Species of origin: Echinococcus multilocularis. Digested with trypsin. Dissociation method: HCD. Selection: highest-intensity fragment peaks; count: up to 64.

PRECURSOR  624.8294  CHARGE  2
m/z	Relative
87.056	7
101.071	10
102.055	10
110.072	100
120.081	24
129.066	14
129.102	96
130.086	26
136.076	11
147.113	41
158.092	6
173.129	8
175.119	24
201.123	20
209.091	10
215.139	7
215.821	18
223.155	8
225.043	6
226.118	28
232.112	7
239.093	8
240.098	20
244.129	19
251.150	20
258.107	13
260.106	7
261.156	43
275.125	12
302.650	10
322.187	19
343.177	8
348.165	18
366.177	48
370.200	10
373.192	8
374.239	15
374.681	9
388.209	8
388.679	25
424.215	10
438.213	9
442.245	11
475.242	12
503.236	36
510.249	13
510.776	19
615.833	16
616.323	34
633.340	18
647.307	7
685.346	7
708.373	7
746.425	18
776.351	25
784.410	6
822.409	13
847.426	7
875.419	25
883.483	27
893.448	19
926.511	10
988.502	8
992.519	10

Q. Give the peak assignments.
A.
| m/z | ion |
|---|---|
| 147.113 | y1 |
| 261.156 | y2 |
| 374.239 | y3 |
| 633.340 | y5 |
| 746.425 | y6 |
| 883.483 | y7 |
| 442.245 | y7++ |
| 510.776 | y8++ |
| 366.177 | b3 |
| 503.236 | b4 |
| 616.323 | b5 |
| 776.351 | b6 |
| 388.679 | b6++ |
| 875.419 | b7 |
| 438.213 | b7++ |
| 988.502 | b8 |
| 129.102 | y1-H2O |
| 130.086 | y1-NH3 |
| 244.129 | y2-NH3 |
| 348.165 | b3-H2O |
| 201.123 | a2 |
| 475.242 | a4 |
| 847.426 | a7 |
| 223.155 | int(LH-CO) |
| 232.112 | int(C[Carbamidomethyl]V-CO) |
| 251.150 | int(LH) |
| 260.106 | int(C[Carbamidomethyl]V) |
| 275.125 | int(HH) |
| 373.192 | int(IC[Carbamidomethyl]V) |
| 388.209 | int(LHH) |
| 510.249 | int(HIC[Carbamidomethyl]V) |
| 87.056 | imm(N) |
| 110.072 | imm(H) |

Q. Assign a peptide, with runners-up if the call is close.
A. DLHHIC[Carbamidomethyl]VLNK [secure]